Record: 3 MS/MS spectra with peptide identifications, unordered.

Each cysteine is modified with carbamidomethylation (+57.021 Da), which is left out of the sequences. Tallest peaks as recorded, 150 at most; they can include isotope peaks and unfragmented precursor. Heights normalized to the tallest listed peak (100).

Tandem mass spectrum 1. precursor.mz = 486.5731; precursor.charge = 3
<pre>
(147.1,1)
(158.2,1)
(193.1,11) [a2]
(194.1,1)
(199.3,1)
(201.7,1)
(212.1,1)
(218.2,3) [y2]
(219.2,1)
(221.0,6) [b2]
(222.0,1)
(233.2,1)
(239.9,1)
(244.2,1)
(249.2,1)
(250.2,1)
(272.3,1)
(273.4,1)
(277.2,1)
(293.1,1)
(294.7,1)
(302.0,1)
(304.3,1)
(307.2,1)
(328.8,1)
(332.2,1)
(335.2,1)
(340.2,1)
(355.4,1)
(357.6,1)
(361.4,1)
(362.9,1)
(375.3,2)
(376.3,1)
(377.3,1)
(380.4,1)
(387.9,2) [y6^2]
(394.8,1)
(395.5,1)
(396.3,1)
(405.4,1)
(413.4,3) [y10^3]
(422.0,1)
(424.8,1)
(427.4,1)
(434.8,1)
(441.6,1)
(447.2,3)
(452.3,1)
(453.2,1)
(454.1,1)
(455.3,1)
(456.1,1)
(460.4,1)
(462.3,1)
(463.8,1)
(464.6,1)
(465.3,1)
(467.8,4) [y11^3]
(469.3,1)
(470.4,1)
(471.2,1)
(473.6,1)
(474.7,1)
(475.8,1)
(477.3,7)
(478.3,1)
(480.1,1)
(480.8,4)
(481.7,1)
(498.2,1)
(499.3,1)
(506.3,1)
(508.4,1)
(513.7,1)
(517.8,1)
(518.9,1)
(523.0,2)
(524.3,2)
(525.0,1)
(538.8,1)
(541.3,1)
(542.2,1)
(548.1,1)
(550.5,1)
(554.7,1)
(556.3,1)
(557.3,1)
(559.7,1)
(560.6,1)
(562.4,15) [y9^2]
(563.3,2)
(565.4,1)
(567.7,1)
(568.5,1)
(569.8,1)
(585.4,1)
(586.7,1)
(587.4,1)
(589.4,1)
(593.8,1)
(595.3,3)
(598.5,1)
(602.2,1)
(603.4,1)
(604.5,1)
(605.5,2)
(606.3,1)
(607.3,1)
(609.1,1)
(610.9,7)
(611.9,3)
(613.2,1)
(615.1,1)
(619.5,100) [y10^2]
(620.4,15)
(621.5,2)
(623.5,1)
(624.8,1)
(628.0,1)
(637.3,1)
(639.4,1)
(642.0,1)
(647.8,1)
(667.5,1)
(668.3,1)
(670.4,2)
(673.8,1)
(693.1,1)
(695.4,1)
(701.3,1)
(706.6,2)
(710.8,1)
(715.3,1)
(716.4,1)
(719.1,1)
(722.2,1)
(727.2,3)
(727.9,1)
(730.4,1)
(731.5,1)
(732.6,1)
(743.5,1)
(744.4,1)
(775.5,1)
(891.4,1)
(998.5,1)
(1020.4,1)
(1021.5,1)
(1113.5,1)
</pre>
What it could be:
  GYNYGEWKLEAK: 0.90
Mods: none

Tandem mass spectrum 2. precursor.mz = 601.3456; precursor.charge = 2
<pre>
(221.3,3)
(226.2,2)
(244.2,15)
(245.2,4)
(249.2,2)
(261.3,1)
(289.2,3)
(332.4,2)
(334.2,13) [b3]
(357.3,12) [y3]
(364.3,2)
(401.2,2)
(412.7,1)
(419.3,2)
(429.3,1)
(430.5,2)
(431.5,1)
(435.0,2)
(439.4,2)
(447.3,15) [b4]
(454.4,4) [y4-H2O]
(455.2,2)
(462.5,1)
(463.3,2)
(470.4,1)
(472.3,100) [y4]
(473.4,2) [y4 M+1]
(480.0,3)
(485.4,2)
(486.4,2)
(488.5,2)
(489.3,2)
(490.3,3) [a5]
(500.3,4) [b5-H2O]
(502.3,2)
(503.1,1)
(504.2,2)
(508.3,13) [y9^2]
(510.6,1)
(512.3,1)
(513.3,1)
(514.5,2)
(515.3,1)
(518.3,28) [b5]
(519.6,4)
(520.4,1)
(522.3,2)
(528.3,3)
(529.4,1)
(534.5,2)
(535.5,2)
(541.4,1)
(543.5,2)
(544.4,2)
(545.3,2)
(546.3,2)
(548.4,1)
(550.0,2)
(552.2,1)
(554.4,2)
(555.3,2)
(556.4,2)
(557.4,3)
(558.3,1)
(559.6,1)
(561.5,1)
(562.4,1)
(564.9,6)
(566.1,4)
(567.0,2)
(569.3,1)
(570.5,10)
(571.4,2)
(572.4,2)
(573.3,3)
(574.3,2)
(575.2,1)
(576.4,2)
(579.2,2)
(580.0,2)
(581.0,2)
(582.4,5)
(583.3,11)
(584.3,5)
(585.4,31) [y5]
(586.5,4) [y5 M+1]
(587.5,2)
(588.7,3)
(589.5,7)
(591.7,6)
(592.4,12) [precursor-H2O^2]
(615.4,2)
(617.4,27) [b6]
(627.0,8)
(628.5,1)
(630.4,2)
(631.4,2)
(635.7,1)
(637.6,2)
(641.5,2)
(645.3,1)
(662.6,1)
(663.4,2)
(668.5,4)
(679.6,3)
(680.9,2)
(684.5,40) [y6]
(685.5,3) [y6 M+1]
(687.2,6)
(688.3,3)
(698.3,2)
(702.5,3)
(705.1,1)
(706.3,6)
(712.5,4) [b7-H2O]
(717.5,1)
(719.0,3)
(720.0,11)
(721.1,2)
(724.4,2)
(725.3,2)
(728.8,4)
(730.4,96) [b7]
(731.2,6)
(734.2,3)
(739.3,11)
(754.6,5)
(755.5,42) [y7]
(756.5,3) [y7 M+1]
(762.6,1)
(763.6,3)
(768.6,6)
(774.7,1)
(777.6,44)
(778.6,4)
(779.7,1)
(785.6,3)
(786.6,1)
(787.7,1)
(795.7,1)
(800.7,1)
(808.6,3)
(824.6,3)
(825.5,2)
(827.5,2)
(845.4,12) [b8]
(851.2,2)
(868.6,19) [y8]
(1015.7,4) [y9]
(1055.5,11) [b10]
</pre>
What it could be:
  DAFLAVLDPIK: 0.99
Mods: none

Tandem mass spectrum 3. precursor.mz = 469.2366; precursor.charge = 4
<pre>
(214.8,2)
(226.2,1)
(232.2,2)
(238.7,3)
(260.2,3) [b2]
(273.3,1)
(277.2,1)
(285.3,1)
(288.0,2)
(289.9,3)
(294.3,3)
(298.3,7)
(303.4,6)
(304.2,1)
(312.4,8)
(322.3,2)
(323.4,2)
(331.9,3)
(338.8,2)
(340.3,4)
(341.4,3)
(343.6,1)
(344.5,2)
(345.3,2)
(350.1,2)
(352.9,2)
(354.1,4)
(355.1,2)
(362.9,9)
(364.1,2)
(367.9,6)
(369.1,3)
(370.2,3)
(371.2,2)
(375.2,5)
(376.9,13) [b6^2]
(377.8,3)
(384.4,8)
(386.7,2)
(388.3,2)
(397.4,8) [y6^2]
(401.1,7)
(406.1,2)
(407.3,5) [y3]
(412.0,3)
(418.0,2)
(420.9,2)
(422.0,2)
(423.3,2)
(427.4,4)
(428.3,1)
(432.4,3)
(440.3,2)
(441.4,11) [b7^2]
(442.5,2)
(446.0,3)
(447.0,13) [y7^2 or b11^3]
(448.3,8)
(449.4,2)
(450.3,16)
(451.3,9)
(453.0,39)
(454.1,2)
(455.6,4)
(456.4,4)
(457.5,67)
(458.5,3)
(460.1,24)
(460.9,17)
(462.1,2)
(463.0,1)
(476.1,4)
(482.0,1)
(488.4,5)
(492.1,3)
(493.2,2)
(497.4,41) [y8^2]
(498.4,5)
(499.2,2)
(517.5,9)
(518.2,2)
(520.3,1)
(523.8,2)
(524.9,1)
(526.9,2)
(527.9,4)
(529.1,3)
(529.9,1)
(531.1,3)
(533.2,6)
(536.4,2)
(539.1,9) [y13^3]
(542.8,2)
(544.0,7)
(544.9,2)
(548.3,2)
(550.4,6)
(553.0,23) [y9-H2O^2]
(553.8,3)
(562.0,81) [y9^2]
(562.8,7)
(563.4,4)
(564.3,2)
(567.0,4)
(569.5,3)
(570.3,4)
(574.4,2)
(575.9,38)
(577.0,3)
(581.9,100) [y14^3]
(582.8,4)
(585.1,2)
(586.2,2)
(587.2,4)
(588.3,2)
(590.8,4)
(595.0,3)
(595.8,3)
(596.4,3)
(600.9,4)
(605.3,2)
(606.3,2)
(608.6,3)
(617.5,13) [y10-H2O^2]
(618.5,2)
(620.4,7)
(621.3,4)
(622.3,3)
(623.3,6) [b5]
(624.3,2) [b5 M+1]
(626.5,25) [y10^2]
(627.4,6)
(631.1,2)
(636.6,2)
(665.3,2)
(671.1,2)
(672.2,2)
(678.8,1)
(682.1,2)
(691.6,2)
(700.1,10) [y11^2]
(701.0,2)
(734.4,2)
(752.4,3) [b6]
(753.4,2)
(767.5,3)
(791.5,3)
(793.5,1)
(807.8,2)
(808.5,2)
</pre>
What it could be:
  MKTDFEETVKEELFK: 0.99
Mods: none | Species: Magallana gigas

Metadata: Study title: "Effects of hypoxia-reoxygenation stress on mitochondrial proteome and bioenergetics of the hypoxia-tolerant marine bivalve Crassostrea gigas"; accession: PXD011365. Species of origin: Magallana gigas. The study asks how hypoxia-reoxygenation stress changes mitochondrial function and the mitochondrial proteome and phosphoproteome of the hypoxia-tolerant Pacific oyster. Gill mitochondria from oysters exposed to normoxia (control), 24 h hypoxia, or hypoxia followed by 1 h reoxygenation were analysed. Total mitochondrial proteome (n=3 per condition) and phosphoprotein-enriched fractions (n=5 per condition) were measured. Experimental condition: material: gill mitochondria; extract: phosphoprotein-enriched mitochondrial proteins. enzyme=trypsin. Fragment masses are of low resolution, good to about 0.5 m/z.